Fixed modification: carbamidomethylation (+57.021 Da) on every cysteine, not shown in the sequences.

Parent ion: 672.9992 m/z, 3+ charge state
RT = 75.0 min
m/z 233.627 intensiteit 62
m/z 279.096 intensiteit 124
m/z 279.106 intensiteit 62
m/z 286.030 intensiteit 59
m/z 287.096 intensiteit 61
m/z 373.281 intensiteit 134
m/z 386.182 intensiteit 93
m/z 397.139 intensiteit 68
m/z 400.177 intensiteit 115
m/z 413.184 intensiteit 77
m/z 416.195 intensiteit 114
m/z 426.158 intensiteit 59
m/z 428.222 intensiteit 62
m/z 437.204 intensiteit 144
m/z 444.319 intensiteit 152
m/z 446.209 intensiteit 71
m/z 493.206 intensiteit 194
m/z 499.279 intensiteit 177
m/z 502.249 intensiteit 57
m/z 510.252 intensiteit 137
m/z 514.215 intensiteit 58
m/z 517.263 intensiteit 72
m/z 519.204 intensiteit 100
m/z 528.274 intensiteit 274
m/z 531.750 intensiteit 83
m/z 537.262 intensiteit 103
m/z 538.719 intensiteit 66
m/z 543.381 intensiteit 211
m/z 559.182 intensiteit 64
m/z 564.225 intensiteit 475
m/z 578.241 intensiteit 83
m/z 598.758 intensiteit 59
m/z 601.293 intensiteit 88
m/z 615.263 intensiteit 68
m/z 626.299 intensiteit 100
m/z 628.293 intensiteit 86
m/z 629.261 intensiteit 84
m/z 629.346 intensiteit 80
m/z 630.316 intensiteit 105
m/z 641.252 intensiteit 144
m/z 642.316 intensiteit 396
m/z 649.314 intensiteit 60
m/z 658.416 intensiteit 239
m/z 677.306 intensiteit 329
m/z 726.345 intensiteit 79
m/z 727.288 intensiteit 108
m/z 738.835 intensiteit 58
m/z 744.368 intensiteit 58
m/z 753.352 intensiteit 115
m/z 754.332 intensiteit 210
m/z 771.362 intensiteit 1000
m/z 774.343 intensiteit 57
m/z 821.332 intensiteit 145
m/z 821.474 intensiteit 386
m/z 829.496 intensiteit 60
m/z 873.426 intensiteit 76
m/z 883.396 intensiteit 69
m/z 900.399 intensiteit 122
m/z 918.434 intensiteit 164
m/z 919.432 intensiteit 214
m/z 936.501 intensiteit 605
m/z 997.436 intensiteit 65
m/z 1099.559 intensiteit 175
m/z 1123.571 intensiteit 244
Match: KNDGINEFYDYDVALIK
Assignment confidence: 99%
Mods: none
Formula: C92H137N21O30
Intensity explained: 46%
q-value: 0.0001
Stretches of unproven order: K1-I5, L15-K17
Matched peaks: 771.362 b7; 936.501 y8; 642.316 b6; 821.474 y7; 528.274 b5; 658.416 y6; 543.381 y5; 754.332 b7-NH3; 1099.559 y9; 918.434 b8; 444.319 y4; 373.281 y3; 279.096 int. YD; 753.352 b7-H2O; 386.182 b7^2+; 287.096 int. NDG; 598.758 b10^2+

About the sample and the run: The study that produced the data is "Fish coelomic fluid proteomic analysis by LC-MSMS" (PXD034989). Proteins were cut into peptides with trypsin. The instrument used was timsTOF Pro.